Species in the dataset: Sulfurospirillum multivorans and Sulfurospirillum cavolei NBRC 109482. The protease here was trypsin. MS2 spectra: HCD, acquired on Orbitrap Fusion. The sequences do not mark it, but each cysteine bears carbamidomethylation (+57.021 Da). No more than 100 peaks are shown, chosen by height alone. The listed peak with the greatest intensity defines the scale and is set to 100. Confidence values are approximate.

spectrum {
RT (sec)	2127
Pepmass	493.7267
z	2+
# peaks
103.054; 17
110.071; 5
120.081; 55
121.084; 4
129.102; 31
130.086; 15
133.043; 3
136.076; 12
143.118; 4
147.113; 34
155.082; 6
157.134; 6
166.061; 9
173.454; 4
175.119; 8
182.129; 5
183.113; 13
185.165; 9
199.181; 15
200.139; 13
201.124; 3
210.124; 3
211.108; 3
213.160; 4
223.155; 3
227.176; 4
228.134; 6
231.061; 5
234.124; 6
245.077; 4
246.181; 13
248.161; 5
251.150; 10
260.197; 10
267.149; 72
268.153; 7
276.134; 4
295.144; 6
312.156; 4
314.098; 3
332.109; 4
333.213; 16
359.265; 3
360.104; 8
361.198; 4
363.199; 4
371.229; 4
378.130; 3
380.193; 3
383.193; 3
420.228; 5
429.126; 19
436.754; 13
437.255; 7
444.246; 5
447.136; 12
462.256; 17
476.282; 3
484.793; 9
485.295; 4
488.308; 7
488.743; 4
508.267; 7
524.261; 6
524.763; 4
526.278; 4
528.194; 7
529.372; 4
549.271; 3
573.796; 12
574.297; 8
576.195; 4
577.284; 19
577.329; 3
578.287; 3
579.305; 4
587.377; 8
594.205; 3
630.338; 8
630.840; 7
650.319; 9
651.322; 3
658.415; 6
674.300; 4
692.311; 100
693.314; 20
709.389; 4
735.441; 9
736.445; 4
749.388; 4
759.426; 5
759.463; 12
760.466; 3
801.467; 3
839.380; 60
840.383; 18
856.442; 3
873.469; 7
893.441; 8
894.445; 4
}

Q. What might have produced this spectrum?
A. FFDDESVK [0.99]

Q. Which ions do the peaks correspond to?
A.
120.081,Imm-F
121.084,Imm-F M+1
129.102,y1-H2O
130.086,y1-NH3
147.113,y1
231.061,internal DD
245.077,internal DE
246.181,y2
267.149,a2
268.153,a2 M+1
295.144,b2
314.098,internal DES-H2O
332.109,internal DES
333.213,y3
360.104,internal DDE
378.130,internal FDD
444.246,y4-H2O
447.136,internal DDES
462.256,y4
577.284,y5
578.287,y5 M+1
674.300,y6-H2O
692.311,y6
693.314,y6 M+1
839.380,y7
840.383,y7 M+1
Probable co-eluting peptide: QVTAVVELK [z=2] - b2 228.134, y2 260.197, y4 488.308, y5 587.377, y6 658.415, y7 759.463